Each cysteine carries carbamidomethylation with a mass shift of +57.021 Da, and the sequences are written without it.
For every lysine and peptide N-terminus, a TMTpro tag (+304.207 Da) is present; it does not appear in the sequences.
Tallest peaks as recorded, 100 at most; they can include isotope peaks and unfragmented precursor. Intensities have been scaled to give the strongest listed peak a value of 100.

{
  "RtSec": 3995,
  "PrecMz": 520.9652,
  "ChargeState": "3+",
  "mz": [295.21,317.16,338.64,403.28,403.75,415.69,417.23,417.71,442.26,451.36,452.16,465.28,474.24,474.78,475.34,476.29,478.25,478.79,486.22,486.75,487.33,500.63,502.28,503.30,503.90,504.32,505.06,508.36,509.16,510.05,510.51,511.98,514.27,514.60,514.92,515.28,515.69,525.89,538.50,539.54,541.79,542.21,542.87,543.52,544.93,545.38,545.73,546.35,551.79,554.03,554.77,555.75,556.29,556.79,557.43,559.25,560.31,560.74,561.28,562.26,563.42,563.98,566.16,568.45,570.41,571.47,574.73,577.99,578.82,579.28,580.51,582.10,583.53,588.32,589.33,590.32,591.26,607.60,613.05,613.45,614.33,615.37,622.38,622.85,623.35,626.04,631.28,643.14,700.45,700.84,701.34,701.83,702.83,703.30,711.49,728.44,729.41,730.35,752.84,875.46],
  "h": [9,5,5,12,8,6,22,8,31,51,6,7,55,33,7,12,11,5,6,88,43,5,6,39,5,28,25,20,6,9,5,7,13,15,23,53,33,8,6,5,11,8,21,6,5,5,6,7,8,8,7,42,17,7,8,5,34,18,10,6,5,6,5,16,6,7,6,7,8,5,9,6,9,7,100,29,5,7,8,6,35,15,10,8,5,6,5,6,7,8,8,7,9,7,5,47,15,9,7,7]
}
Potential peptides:
- HFPFNYK - near certain
Modifications: only the fixed ones
Chemical formula: C64[13C]14H111N13[15N]4O16
Theoretical neutral mass: 1559.8746 Da
Mass error: -0.5 ppm
Bond coverage: 6 of 6
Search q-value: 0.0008
Specificity: one end was not made by the enzyme
Stretches of unproven order: none
Ions assigned:
295.21	b2 2+
417.23	b4 2+
442.26	b1
451.36	y1
474.24	b5 2+
486.75	y5 2+
515.28	precursor-H2O 3+
555.75	b6 2+
560.31	y6 2+
589.33	b2
590.32	b2 13C
614.33	y2
615.37	y2 13C
728.44	y3
729.41	y3 13C
875.46	y4

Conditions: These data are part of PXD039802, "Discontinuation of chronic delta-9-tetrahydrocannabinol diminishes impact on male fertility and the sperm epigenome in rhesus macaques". The analysed material came from Macaca mulatta. Cleaved with trypsin. Source instrument: Orbitrap Fusion. Low-resolution MS/MS; allow 0.5 m/z on fragment masses.